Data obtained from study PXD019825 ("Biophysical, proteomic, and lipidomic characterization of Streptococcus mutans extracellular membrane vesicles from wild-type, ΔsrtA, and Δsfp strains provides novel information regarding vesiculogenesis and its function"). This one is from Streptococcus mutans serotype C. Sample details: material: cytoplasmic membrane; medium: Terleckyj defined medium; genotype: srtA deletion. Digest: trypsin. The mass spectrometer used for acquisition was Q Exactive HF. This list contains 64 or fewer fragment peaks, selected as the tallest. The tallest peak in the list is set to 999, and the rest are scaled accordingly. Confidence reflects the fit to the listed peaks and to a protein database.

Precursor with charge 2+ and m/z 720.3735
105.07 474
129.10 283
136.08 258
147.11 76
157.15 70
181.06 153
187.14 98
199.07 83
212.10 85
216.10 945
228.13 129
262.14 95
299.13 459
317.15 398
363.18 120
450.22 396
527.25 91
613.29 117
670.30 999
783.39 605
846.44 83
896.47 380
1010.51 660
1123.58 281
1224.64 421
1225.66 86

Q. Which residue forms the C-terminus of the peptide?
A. Lysine [K].

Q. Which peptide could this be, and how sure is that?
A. SQTLNLLGYSTDK
Certainty: 0.99
Other possibilities: none

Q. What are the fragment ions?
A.
ion	m/z
y1 +K	147.11
y2 +D	262.14
y3 +T	363.18
y4 +S	450.22
y5 +Y	613.29
y6 +G	670.30
y7 +L	783.39
y8 +L	896.47
y9 +N	1010.51
y11 +TL	1224.64
b2 +SQ	216.10
b3 +T	317.15
y1-H2O	129.10
b2-NH3	199.07
b3-H2O	299.13
b5-NH3	527.25
int(LN)	228.13
imm Y	136.08